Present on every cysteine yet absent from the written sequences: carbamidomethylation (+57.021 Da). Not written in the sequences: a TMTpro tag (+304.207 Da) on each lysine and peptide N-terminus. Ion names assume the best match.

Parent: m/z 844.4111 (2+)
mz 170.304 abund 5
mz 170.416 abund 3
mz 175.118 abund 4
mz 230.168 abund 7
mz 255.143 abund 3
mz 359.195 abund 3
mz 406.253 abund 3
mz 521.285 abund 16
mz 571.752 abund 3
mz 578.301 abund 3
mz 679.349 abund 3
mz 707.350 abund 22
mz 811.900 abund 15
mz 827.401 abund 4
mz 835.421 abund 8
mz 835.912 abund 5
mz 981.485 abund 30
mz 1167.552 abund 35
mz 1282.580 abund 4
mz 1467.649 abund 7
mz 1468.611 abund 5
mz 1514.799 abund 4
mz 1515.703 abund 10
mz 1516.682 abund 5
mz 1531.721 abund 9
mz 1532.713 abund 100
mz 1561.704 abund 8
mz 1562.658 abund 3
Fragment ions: 175.118 y1 | 255.143 y2-NH3 | 359.195 y3 | 406.253 b1 | 521.285 b2 | 578.301 b3 | 707.350 b4 | 827.401 y7 | 835.421 prec-H2O^2 | 835.912 prec-NH3^2 | 981.485 y9 | 1167.552 y11 | 1282.580 y12
Matches: {"TDGEPGPQGWSPR": 0.99}
Modifications: only the fixed ones | Monoisotopic mass: 1686.8286 Da | Matched intensity: 43% | Bond coverage: 7 of 12 | From protein: dCTP pyrophosphatase 1 (DCTPP1, Q9H773) | Protein's organism: Homo sapiens

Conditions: Species listed for the study: Homo sapiens and Bos taurus. Experimental condition: strain: Expi293; material: cell line tryptic peptides; treatment: Tris quench. The proteins had been digested by trypsin. Setup: Orbitrap Ascend, HCD.